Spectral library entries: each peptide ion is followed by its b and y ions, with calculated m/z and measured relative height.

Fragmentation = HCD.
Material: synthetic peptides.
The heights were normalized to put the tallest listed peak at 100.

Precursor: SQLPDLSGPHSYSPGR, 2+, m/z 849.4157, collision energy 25
175.119,1 "y1"
216.098,43 "b2"
329.182,14 "b3"
416.225,9 "y4"
522.747,1 "y10 2+"
541.262,2 "b5"
579.289,9 "y5"
654.346,6 "b6"
666.321,6 "y6"
685.323,100 "b13 2+"
685.328,100 "y13 2+"
741.378,5 "b7"
741.870,35 "y14 2+"
798.399,2 "b8"
805.900,1 "y15 2+"
900.432,9 "y8"
957.454,16 "y9"
1032.511,3 "b10"
1044.486,17 "y10"
1119.543,3 "b11"
1157.570,8 "y11"
1272.597,3 "y12"
1282.606,6 "b12"
1369.638,55 "b13"
1369.650,55 "y13"
1482.734,4 "y14"

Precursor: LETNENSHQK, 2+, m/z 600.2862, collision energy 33
147.113,14 "y1"
243.134,75 "b2"
275.171,14 "y2"
344.182,8 "b3"
412.230,12 "y3"
428.699,7 "y7 2+"
458.225,3 "b4"
479.223,56 "y8 2+"
499.262,12 "y4"
543.744,13 "y9 2+"
613.305,25 "y5"
742.348,23 "y6"
856.391,33 "y7"
925.401,4 "b8"
957.438,100 "y8"
1053.460,3 "b9"
1086.481,15 "y9"

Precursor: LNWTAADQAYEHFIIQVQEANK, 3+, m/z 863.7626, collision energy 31
147.113,32 "y1"
228.134,100 "b2"
261.156,43 "y2"
332.193,31 "y3"
414.214,23 "b3"
461.235,30 "y4"
589.294,36 "y5"
688.362,28 "y6"
816.421,25 "y7"
845.433,13 "y14 2+"
909.463,18 "y15 2+"
929.505,38 "y8"
1002.495,33 "y17 2+"
1038.013,59 "y18 2+"
1042.589,41 "y9"
1088.537,50 "y19 2+"
1134.521,15 "b10"
1181.577,28 "y20 2+"
1189.658,34 "y10"
1326.716,27 "y11"
1618.822,20 "y13"

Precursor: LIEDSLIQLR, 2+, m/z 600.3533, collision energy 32
175.119,10 "y1"
227.175,22 "b2"
288.203,2 "y2"
356.218,2 "b3"
416.262,13 "y3"
529.346,26 "y4"
642.430,10 "y5"
729.462,27 "y6"
844.489,30 "y7"
973.531,100 "y8"
1086.615,10 "y9"

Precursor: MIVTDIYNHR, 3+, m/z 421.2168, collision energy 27
175.119,22 "y1"
213.614,3 "y3 2+"
245.132,43 "b2"
295.146,11 "y4 2+"
312.178,16 "y2"
344.200,4 "b3"
351.688,23 "y5 2+"
409.201,30 "y6 2+"
426.221,47 "y3"
459.725,90 "y7 2+"
509.259,70 "y8 2+"
560.275,4 "b5"
565.801,15 "y9 2+"
589.284,100 "y4"
702.368,47 "y5"
817.395,88 "y6"
918.443,78 "y7"
1017.511,5 "y8"

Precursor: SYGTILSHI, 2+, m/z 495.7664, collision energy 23
132.102,6 "y1"
251.103,34 "b2"
269.161,5 "y2"
291.684,1 "y5 2+"
308.124,7 "b3"
356.193,8 "y3"
370.719,1 "y7 2+"
409.172,6 "b4"
452.250,4 "y8 2+"
469.277,16 "y4"
522.256,2 "b5"
582.361,17 "y5"
635.340,1 "b6"
683.409,10 "y6"
740.430,100 "y7"
903.493,1 "y8"

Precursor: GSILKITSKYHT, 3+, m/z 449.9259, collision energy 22
120.066,10 "y1"
145.061,11 "b2"
257.124,1 "y2"
258.145,5 "b3"
274.645,1 "y4 2+"
318.161,3 "y5 2+"
357.231,1 "b7 2+"
368.685,4 "y6 2+"
371.229,5 "b4"
420.188,4 "y3"
489.274,32 "y8 2+"
499.324,1 "b5"
545.816,100 "y9 2+"
546.327,49 "b10 2+"
548.283,3 "y4"
602.358,71 "y10 2+"
612.408,4 "b6"
614.856,27 "b11 2+"
635.315,10 "y5"
645.874,1 "y11 2+"
713.456,1 "b7"
736.362,7 "y6"
800.488,1 "b8"
849.446,7 "y7"

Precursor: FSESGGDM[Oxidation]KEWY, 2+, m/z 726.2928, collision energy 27
182.081,46 "y1"
235.108,47 "b2"
364.150,16 "b3"
368.160,43 "y2"
451.182,15 "b4"
478.195,5 "b9 2+"
501.205,4 "y8 2+"
508.204,6 "b5"
542.716,21 "b10 2+"
544.721,6 "y9 2+"
609.243,10 "y10 2+"
625.298,17 "y4"
635.756,34 "b11 2+"
652.759,5 "y11 2+"
680.252,8 "b7"
772.333,17 "y5"
827.288,4 "b8"
887.360,7 "y6"
944.382,22 "y7"
955.383,12 "b9"
1001.403,56 "y8"
1084.425,100 "b10"
1088.435,73 "y9"
1217.478,29 "y10"
1270.505,20 "b11"
1304.510,19 "y11"

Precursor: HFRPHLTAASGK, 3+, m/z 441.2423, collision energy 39
147.113,100 "y1"
204.134,51 "y2"
221.121,5 "b3 2+"
269.648,3 "b4 2+"
285.135,19 "b2"
291.166,32 "y3"
338.177,71 "b5 2+"
362.203,14 "y4"
392.719,4 "y8 2+"
394.719,45 "b6 2+"
433.241,13 "y5"
441.236,27 "b3"
445.243,65 "b7 2+"
480.762,53 "b8 2+"
516.280,30 "b9 2+"
519.296,5 "y10 2+"
534.288,20 "y6"
538.288,19 "b4"
592.830,11 "y11 2+"
675.347,53 "b5"
788.431,4 "b6"

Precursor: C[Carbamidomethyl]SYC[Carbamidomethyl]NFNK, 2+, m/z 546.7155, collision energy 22
147.113,18 "y1"
248.070,49 "b2"
261.156,23 "y2"
408.224,12 "y3"
411.133,16 "b3"
423.184,10 "y6 2+"
522.267,25 "y4"
571.164,9 "b4"
682.298,54 "y5"
685.207,7 "b5"
832.275,7 "b6"
845.361,100 "y6"
932.393,29 "y7"
946.318,7 "b7"

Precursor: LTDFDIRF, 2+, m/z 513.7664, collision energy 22
166.086,3 "y1"
215.139,68 "b2"
322.187,7 "y2"
330.166,12 "b3"
349.187,1 "y5 2+"
406.701,2 "y6 2+"
431.227,8 "b7 2+"
435.271,20 "y3"
457.224,10 "y7 2+"
477.234,3 "b4"
550.298,18 "y4"
592.261,6 "b5"
697.367,22 "y5"
705.345,1 "b6"
812.394,100 "y6"
861.446,2 "b7"
913.441,33 "y7"